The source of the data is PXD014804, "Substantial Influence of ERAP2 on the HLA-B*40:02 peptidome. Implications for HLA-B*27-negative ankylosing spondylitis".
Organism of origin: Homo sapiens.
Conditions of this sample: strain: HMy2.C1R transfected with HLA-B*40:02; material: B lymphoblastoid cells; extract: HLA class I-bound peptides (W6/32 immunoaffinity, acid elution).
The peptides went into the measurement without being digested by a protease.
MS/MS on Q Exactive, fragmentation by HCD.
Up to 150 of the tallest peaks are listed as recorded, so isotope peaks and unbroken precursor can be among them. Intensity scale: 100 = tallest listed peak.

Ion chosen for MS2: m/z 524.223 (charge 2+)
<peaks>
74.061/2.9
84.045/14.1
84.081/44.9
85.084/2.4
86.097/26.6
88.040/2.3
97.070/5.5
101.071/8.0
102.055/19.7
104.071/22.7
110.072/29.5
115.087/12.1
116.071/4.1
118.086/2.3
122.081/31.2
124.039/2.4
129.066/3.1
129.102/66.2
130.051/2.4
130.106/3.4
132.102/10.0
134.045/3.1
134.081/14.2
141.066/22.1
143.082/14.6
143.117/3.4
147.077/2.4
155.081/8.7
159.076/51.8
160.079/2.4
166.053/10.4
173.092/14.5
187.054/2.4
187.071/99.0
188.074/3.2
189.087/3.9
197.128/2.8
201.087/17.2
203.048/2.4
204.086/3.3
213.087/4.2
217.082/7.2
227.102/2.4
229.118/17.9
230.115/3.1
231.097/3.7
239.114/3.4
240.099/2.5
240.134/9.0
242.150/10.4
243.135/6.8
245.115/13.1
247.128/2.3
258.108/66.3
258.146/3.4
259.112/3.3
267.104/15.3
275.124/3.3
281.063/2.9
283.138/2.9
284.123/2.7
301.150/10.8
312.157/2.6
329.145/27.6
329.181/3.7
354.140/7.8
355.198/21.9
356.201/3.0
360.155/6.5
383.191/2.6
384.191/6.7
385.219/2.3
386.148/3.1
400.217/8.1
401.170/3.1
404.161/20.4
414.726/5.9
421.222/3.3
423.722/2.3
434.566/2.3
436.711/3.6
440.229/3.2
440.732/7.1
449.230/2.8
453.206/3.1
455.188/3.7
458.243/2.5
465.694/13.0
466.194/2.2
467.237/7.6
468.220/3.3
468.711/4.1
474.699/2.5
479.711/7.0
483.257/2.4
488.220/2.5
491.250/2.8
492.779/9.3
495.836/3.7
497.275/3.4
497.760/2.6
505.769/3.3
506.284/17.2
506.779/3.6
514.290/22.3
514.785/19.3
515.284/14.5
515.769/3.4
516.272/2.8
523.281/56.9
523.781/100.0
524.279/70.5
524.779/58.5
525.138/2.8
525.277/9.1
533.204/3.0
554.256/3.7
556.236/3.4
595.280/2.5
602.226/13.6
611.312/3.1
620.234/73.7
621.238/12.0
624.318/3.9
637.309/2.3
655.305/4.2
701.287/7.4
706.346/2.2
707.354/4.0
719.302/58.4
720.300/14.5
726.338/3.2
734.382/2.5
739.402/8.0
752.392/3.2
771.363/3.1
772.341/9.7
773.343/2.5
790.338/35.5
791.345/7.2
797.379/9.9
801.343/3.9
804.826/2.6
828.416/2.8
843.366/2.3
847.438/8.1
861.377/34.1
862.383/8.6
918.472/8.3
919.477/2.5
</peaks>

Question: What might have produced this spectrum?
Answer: GEAAVSEHTM(ox), probability 99%

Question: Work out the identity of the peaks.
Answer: y1+ at 166.053; y2+ at 267.104; y3+ at 404.161; y4+ at 533.204; y5+ at 620.234; y6+ at 719.302; y6++ at 360.155; y7+ at 790.338; y8+ at 861.377; b2+ at 187.071; b3+ at 258.108; b4+ at 329.145; y3-H2O+ at 386.148; y5-CH4SO+ at 556.236; y5-H2O+ at 602.226; y6-CH4SO+ at 655.305; y6-H2O+ at 701.287; y7-CH4SO+ at 726.338; y8-CH4SO+ at 797.379; y8-H2O+ at 843.366; b3-H2O+ at 240.099; a2+ at 159.076; a3+ at 230.115; a4+ at 301.150; internal-AA-CO at 115.087; internal-AA at 143.082; internal-EA-CO at 173.092; internal-SE-CO at 189.087; internal-EA at 201.087; internal-SE at 217.082; internal-HT at 239.114; internal-AVS-H2O at 240.134; internal-AAV at 242.150; internal-AVS at 258.146; internal-AAVS at 329.181; internal-SEH at 354.140; internal-VSEH at 453.206; internal-SEHT at 455.188; immonium T at 74.061; immonium E-H2O at 84.045; immonium E at 102.055; immonium H at 110.072; a2+ 13C at 160.079; b2+ 13C at 188.074; b3+ 13C at 259.112; y5+ 13C at 621.238; y6+ 13C at 720.300; y7+ 13C at 791.345; y8+ 13C at 862.383

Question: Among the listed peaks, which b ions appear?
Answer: b2, b3 and b4.

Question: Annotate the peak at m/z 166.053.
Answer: The peak at m/z 166.053 comes from y1+, that is, the last residue (M), charge 1+.

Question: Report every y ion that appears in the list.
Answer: y1, y2, y3, y4, y5, y6, y7 and y8.